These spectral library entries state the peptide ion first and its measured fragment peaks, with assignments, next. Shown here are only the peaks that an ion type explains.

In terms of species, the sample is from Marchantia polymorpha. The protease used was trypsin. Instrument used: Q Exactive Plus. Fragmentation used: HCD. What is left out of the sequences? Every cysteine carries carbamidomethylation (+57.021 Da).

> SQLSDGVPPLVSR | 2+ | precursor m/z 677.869
<peaks>
101.071;0.05 Imm-Q
129.102;0.18 internal GV-CO
157.097;0.04 internal GV
175.119;0.08 y1+
199.070;0.04 b2-NH3+
201.123;0.05 internal LS
216.097;0.61 b2+
262.150;0.05 y2+
329.180;0.14 b3+
334.705;0.03 y6++
359.153;0.03 internal SDGV
407.265;0.03 internal VPPL
570.246;0.04 b6-H2O+
571.354;0.06 y5+
651.385;0.03 y6-NH3+
668.408;1.00 y6+
687.322;0.03 b7+
767.473;0.04 y7+
824.498;0.27 y8+
939.530;0.18 y9+
1026.552;0.32 y10+
1139.640;0.20 y11+
</peaks>
Conf.: secure

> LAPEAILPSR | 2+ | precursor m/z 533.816
<peaks>
102.055;0.06 Imm-E
157.134;0.17 a2+
158.092;0.05 y1-NH3+
175.119;0.22 y1+
185.128;0.10 b2+
262.150;0.05 y2+
298.139;0.30 internal APE
359.202;0.31 y3+
383.228;0.09 a4+
411.224;0.18 b4+
432.750;0.09 y8-H2O++
441.755;1.00 y8++
472.286;0.32 y4+
585.372;0.21 y5+
656.408;0.72 y6+
785.451;0.40 y7+
882.503;0.32 y8+
</peaks>
Conf.: secure

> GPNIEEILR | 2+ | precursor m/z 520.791
<peaks>
102.055;0.28 Imm-E
127.086;0.53 a2+
155.081;0.29 b2+
175.118;0.38 y1+
252.097;0.11 b3-NH3+
269.124;0.27 b3+
288.202;0.10 y2+
401.286;0.16 y3+
492.280;0.15 y8++
530.328;0.37 y4+
659.371;1.00 y5+
772.454;0.55 y6+
869.478;0.10 y7-NH3+
886.497;0.55 y7+
</peaks>
Conf.: secure

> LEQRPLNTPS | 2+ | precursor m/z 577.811
<peaks>
101.071;0.04 Imm-Q
112.087;0.06 Imm-R-NH3
185.091;0.04 y2-H2O+
203.102;1.00 y2+
215.138;0.17 a2+
243.133;0.09 b2+
304.150;0.09 y3+
426.238;0.06 b7++
476.761;0.05 b8++
527.292;0.10 b4+
709.430;0.03 a6+
737.432;0.07 b6+
784.427;0.04 y7+
851.473;0.20 b7+
895.456;0.04 y8-NH3+
912.490;0.10 y8+
924.522;0.29 a8+
934.507;0.09 b8-H2O+
952.519;0.33 b8+
1041.521;0.03 y9+
</peaks>
Conf.: secure

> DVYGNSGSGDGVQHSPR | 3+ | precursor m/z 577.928
<peaks>
136.075;1.00 Imm-Y
172.071;0.04 internal GN
175.119;0.10 y1+
187.107;0.83 a2+
193.097;0.02 internal YG-CO
202.082;0.04 internal NS
215.102;0.21 b2+
221.091;0.08 internal YG
259.104;0.03 internal GNS
272.171;0.11 y2+
335.134;0.06 internal YGN
359.203;0.17 y3+
390.708;0.08 y7++
476.735;0.05 y9++
496.261;0.13 y4+
520.249;0.06 y10++
539.759;0.03 y11-H2O++
548.759;0.18 y11++
583.268;0.07 y12-H2O++
592.275;0.20 y12++
624.320;0.12 y5+
640.294;0.03 y13-H2O++
640.786;0.07 y13-NH3++
649.296;0.12 y13++
668.801;0.06 y14-H2O++
669.296;0.12 y14-NH3++
677.807;0.30 y14++
750.333;0.05 y15-H2O++
750.828;0.06 y15-NH3++
759.338;0.24 y15++
780.409;0.13 y7+
895.432;0.04 y8+
952.457;0.12 y9+
1039.490;0.07 y10+
1096.508;0.08 y11+
1183.551;0.04 y12+
</peaks>
Conf.: secure

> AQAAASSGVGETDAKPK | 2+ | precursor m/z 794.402
<peaks>
101.072;0.07 Imm-Q
129.102;0.12 y1-H2O+
147.113;0.07 y1+
183.076;0.26 b2-NH3+
200.102;1.00 b2+
214.118;0.10 internal AAA
226.155;0.11 y2-H2O+
244.165;0.69 y2+
271.139;0.98 b3+
301.148;0.05 internal AAAS
314.182;0.07 a4+
325.150;0.24 b4-NH3+
342.176;0.45 b4+
372.260;0.11 y3+
385.219;0.06 a5+
413.214;0.27 b5+
443.298;0.23 y4+
500.248;0.08 b6+
558.326;0.06 y5+
588.300;0.05 y12++
623.823;0.07 y13++
644.304;0.05 b8+
659.342;0.23 y14++
685.846;0.06 y15-H2O++
686.351;0.08 y15-NH3++
694.853;0.45 y15++
743.365;0.07 b9+
750.383;0.07 y16-NH3++
785.394;0.14 p-H2O++
845.429;0.58 y8+
944.511;0.16 y9+
1001.528;0.38 y10+
1088.555;0.48 y11+
1175.590;0.98 y12+
1246.627;0.70 y13+
1317.661;0.45 y14+
1344.651;0.09 b15+
1388.697;0.35 y15+
</peaks>
Conf.: secure